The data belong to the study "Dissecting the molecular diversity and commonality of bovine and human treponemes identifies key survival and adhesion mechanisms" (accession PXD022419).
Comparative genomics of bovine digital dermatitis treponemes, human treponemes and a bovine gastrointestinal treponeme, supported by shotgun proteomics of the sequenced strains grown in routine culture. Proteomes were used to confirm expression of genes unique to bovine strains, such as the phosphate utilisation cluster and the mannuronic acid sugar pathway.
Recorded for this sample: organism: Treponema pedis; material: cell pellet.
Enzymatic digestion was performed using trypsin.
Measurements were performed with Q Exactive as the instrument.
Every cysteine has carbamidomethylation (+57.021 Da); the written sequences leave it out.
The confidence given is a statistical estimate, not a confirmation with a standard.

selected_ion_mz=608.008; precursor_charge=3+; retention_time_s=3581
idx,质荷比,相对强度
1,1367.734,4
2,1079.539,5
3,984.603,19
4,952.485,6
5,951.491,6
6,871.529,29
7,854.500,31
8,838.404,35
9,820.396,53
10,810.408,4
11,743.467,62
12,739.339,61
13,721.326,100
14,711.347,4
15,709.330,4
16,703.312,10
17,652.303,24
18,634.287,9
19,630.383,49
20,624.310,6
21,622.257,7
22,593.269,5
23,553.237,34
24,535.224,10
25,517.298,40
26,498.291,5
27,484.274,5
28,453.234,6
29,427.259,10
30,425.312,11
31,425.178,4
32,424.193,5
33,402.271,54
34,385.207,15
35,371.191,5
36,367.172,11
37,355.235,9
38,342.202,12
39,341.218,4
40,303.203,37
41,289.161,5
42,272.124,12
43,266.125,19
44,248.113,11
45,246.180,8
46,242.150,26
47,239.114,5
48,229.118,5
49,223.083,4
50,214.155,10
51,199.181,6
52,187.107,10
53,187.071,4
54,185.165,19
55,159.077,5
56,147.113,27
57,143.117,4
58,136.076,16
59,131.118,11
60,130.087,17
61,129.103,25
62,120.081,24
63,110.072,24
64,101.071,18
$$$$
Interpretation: GAHTGEVSVLQLLDVGVK
Probability: 0.99
Modifications: none | Matched intensity: 86% | Backbone bonds with an ion: 15 of 17 | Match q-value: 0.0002 | Protein: Triosephosphate isomerase (tpiA, S6A998) | Residues: 71-88 | Precursor neutral mass: 1821.002 Da | Order not fixed by the main ion series: G1-H3
Fragment assignments: 101.071 a2, 110.072 imm(H), 129.103 y1-H2O, 130.087 y1-NH3, 147.113 y1, 159.077 int. TG, 187.071 int. GE, 187.107 int. VS, 214.155 int. LQ-CO, 229.118 int. EV, 239.114 int. HT, 242.150 int. LQ, 246.180 y2, 248.113 b3-H2O, 266.125 b3, 272.124 int. DVG, 303.203 y3, 341.218 int. VLQ, 342.202 int. LLD, 355.235 int. LQL, 367.172 b4, 371.191 int. DVGV, 385.207 int. LDVG, 402.271 y4, 424.193 b5, 425.178 int. HTGE, 427.259 y8-H2O 2+, 517.298 y5, 535.224 b6-H2O, 553.237 b6, 624.310 a7, 630.383 y6, 634.287 b7-H2O, 652.303 b7, 711.347 a8, 721.326 b8-H2O, 739.339 b8, 743.467 y7, 810.408 a9, 820.396 b9-H2O, 838.404 b9, 854.500 y8-NH3, 871.529 y8, 951.491 b10, 984.603 y9, 1079.539 b11